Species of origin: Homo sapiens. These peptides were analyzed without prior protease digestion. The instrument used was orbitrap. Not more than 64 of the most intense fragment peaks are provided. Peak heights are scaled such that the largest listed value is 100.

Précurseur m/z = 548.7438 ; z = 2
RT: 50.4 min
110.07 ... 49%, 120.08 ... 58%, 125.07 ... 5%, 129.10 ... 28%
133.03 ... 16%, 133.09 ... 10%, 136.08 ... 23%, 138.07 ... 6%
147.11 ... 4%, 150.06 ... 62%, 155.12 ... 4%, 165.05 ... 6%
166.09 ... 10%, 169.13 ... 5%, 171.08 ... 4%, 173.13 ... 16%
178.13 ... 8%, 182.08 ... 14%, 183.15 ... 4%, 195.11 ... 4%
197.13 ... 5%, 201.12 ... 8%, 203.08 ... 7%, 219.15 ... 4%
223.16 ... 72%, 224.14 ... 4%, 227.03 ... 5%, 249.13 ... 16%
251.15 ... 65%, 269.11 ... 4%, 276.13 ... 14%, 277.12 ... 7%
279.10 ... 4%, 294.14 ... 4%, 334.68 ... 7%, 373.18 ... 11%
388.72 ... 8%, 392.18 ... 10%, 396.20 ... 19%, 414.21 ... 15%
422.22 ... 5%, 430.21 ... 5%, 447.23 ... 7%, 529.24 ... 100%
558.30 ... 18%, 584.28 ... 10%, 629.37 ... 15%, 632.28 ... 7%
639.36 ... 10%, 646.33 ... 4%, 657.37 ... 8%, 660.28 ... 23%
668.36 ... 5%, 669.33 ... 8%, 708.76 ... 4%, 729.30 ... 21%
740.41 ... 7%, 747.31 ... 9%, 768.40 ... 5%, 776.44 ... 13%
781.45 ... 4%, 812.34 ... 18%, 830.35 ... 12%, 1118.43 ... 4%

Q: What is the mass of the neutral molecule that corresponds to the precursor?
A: Multiplying (m/z − 1.00728) by 2 gives a neutral mass of 1095.473 Da.

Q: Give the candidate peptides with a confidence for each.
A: HIYDMSTVM
Posterior probability: 99%

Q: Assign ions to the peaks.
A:
mz,ion
150.06,y1
249.13,y2
251.15,b2
414.21,b3
529.24,b4
660.28,b5
747.31,b6
396.20,b3-H2O
729.30,b6-H2O
830.35,b7-H2O
223.16,a2
632.28,a5
173.13,int. TV-CO
201.12,int. TV
279.10,int. YD
392.18,int. IYD
110.07,immonium H
136.08,immonium Y
Further peaks fit a co-eluting peptide: RTDGKVFQF, charge 2, m/z 549.29; its peaks: y1 166.09, y2 294.14, b3 373.18, b4 430.21, b5 558.30, b6 657.37